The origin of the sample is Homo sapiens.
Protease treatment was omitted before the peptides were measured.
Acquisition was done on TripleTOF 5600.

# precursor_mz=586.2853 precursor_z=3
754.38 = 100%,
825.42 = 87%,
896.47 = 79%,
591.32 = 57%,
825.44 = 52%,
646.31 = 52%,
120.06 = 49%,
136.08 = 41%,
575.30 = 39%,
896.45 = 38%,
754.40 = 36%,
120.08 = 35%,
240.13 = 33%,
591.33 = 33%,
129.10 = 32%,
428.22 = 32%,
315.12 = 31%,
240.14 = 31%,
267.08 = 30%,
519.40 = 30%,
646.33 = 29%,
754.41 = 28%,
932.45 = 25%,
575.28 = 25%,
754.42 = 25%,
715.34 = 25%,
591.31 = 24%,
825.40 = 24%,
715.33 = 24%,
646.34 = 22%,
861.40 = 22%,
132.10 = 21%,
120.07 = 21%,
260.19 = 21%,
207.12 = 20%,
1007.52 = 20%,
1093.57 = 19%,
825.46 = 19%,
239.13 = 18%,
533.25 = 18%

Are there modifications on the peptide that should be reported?
None.

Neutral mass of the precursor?
Applying (m/z − 1.00728) × 3 yields 1755.834 Da.

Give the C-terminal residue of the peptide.
The residue is leucine or isoleucine (L/I).

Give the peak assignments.
120.08 is immonium F, 132.10 is y1, 136.08 is immonium Y, 260.19 is y2, 267.08 is int YC, 428.22 is b4, 575.28 is b5, 591.32 is y5, 646.33 is b6, 715.34 is b7-H2O, 754.38 is y6, 825.42 is y7, 861.40 is b8, 896.45 is y8, 932.45 is b9

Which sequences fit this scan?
{"INEAFASQAAYCVEKL": "90%"}

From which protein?
3-ketoacyl-CoA thiolase, peroxisomal (ACAA1, P09110), residues 344 to 359.

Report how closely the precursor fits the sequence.
Computed m/z 586.2907, giving -9.2 ppm error.

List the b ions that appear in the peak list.
b4, b5, b6, b8 and b9.